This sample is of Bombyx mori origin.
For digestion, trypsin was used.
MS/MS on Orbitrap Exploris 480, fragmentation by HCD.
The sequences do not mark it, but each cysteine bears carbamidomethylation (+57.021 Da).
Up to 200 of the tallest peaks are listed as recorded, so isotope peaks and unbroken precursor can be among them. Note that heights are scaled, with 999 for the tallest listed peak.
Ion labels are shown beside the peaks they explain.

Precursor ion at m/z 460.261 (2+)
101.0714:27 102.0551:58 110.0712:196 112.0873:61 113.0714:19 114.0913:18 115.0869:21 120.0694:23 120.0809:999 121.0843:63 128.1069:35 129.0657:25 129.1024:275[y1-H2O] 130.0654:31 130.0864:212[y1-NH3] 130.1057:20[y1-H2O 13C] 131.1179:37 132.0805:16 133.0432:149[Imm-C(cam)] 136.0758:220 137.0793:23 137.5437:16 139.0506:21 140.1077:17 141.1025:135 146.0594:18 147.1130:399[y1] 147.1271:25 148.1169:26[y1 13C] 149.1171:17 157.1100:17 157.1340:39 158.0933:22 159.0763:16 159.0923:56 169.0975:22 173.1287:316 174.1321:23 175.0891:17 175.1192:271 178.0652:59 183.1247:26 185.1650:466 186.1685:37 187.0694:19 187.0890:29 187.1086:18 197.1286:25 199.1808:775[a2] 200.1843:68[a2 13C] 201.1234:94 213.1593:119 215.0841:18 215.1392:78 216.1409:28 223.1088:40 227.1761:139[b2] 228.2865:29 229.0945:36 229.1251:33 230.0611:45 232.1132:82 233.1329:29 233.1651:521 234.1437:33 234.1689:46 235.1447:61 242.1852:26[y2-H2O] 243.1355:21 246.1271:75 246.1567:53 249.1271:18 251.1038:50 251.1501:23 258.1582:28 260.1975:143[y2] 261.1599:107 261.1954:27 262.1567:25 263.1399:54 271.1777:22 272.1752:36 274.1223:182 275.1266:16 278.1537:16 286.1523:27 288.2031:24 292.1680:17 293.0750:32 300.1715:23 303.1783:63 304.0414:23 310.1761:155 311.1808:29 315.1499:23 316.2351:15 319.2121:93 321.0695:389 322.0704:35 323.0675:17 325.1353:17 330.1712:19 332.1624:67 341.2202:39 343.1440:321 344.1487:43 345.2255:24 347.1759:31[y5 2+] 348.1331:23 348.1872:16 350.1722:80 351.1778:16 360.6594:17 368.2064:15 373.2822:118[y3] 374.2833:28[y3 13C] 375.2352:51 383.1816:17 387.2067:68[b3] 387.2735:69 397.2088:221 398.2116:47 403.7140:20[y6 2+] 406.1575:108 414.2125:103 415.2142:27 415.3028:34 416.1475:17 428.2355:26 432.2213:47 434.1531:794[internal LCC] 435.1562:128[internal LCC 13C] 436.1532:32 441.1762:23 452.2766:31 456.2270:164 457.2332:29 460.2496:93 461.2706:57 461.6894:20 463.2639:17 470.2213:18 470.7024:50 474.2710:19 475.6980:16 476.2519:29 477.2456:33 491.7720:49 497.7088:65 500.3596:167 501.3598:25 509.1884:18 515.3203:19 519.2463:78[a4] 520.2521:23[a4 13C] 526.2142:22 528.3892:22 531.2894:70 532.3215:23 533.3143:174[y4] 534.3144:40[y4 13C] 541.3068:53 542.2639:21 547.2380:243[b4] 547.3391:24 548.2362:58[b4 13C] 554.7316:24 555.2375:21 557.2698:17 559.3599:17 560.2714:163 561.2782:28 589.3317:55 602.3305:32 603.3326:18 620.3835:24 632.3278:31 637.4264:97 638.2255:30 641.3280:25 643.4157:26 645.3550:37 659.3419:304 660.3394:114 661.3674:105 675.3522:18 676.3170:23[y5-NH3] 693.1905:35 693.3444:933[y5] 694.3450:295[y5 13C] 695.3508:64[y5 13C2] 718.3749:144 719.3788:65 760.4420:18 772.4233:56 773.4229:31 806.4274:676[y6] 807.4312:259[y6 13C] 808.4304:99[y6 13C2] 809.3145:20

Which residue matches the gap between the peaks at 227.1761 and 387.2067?
A difference of 160.0306 is observed; it matches cysteine (C) with carbamidomethylation, residue mass 160.0306.

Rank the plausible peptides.
- ILCCIIK: 0.99

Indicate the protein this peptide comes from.
B3/B4 tRNA-binding domain-containing protein (A0A8R1WIQ6), residues 302 to 308.